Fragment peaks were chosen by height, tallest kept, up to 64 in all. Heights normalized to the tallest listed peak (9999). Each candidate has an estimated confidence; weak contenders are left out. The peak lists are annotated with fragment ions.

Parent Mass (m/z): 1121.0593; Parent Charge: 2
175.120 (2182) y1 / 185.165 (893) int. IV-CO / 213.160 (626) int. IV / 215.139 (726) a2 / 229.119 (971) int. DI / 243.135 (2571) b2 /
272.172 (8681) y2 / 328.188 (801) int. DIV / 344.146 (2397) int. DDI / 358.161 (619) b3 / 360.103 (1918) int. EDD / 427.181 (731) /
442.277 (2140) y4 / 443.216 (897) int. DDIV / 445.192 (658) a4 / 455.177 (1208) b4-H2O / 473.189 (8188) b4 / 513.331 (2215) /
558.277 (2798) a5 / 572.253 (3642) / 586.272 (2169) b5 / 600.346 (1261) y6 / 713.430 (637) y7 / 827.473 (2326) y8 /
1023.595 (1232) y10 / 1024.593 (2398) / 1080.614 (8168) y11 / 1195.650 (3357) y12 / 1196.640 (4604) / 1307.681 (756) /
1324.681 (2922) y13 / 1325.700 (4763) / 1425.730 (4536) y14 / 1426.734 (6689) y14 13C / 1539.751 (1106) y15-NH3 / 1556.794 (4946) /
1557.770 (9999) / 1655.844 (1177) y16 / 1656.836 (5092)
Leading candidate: IEDDIVMTEDGPVNLSAGIPR (prob. 99%)
Modifications: none
Molecular formula: C95H157N25O35S
Theoretical neutral mass: 2240.0995 Da
Explained intensity: 65%
Bonds covered: 15 of 20
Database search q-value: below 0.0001
Residues the ladder does not order: I1-E2, V6-M7, P12-V13, S16-A17, G18-I19

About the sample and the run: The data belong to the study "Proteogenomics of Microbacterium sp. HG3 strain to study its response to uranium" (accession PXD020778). The sample analysed here came from Microbacterium sp. Sample conditions: strain: HG3. enzyme=trypsin. The instrument used was Q Exactive HF.